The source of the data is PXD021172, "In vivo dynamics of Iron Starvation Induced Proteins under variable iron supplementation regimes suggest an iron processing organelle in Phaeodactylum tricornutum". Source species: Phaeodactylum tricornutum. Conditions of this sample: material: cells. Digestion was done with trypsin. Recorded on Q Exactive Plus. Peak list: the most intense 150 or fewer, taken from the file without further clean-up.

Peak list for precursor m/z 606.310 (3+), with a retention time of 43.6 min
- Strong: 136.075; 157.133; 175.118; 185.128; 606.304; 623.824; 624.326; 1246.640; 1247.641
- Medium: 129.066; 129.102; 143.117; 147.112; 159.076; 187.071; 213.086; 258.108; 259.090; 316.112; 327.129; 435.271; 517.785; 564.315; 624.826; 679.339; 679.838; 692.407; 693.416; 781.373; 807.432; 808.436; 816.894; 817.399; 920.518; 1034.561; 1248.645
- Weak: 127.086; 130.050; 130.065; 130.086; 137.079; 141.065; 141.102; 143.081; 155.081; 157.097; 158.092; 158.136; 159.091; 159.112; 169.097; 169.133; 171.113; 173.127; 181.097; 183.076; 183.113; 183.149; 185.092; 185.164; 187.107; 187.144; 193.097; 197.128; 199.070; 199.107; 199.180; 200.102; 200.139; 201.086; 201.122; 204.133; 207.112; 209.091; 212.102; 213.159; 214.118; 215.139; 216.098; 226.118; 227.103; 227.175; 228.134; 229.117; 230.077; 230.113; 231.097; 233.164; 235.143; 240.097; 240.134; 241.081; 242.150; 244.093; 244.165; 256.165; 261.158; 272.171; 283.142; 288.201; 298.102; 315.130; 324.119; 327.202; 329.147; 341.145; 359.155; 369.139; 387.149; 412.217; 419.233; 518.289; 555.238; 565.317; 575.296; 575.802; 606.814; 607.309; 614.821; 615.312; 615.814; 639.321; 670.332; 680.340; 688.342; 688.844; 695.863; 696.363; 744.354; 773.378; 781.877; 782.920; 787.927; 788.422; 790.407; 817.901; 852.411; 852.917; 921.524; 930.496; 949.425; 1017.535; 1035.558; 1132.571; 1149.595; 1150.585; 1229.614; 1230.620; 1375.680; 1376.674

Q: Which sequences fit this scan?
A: IAAGEEPDNIDKEFLR
How sure: almost certain
Competing matches: none close

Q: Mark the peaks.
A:
internal AG 129.066
internal AA 143.081
a2+ 157.133
y1-NH3+ 158.092
a2+ iso1 158.136
internal GE-CO 159.076
y1+ 175.118
internal PD-CO 185.092
b2+ 185.128
internal GE 187.071
internal EP-CO 199.107
internal AAG 200.102
internal NI-CO 200.139
internal ID-CO 201.122
internal EP-H2O 209.091
internal PD 213.086
internal EP 227.103
internal NI 228.134
internal ID 229.117
internal DN 230.077
internal EE-CO 231.097
internal FL-CO 233.164
internal AGE-H2O 240.097
internal EE-H2O 241.081
b3+ 256.165
internal AGE 258.108
internal EE 259.090
internal FL 261.158
y2+ 288.201
internal GEE-H2O 298.102
internal GEE 316.112
internal PDN 327.129
internal AAGE 329.147
internal AGEE 387.149
y3+ 435.271
y8++ 517.785
y8++ iso1 518.289
internal PDNID 555.238
y4+ 564.315
y4+ iso1 565.317
y9++ 575.296
y9++ iso1 575.802
parent+++ 606.304
y10-H2O++ 614.821
y10-NH3++ 615.312
y10-NH3++ iso1 615.814
y10++ 623.824
y10++ iso1 624.326
y10++ iso2 624.826
y11-H2O++ 679.339
y11-H2O++ iso1 679.838
y11-H2O++ iso2 680.340
y11++ 688.342
y11++ iso1 688.844
y5+ 692.407
y5+ iso1 693.416
y12-NH3++ 744.354
y13++ 781.373
y13++ iso1 781.877
y6-NH3+ 790.407
y6+ 807.432
y6+ iso1 808.436
y14++ 816.894
y14++ iso1 817.399
y14++ iso2 817.901
y15++ 852.411
y15++ iso1 852.917
y7+ 920.518
y7+ iso1 921.524
y8-NH3+ 1017.535
y8+ 1034.561
y8+ iso1 1035.558
y9-NH3+ 1132.571
y9+ 1149.595
y10-NH3+ 1229.614
y10-NH3+ iso1 1230.620
y10+ 1246.640
y10+ iso1 1247.641
y10+ iso2 1248.645
y11+ 1375.680
y11+ iso1 1376.674